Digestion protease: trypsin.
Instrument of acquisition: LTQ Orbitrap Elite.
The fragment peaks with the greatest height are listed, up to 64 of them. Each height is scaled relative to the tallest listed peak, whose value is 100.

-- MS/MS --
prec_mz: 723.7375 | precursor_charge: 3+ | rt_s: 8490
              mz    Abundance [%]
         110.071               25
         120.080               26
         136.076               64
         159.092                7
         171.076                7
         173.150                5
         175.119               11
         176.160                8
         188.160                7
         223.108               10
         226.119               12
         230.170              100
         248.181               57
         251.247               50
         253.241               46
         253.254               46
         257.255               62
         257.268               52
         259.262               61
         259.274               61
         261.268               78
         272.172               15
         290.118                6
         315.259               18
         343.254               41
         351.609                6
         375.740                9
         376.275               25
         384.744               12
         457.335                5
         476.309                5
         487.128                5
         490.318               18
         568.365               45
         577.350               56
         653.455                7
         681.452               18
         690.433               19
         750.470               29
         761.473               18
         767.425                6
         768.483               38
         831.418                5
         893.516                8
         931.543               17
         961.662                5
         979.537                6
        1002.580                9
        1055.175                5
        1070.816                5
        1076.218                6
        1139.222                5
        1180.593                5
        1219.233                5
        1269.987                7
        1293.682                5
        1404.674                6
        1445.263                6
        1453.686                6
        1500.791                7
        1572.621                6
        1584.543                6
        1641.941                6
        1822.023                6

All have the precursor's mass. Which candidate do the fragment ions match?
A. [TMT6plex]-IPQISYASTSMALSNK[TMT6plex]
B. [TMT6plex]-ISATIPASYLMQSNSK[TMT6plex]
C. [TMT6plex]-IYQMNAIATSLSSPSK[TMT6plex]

A

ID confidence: almost certain
Peak annotations:
* 136.08 = Y immonium
* 230.17 = whole tag
* 290.12 = SMA internal
* 315.26 = a1
* 343.25 = b1
* 376.28 = y1
* 490.32 = y2
* 568.37 = b3
* 577.35 = y3
* 653.46 = a4
* 681.45 = b4
* 690.43 = y4
* 750.47 = b5-H2O
* 761.47 = y5
* 768.48 = b5
* 931.54 = b6
* 979.54 = y7
* 1002.58 = b7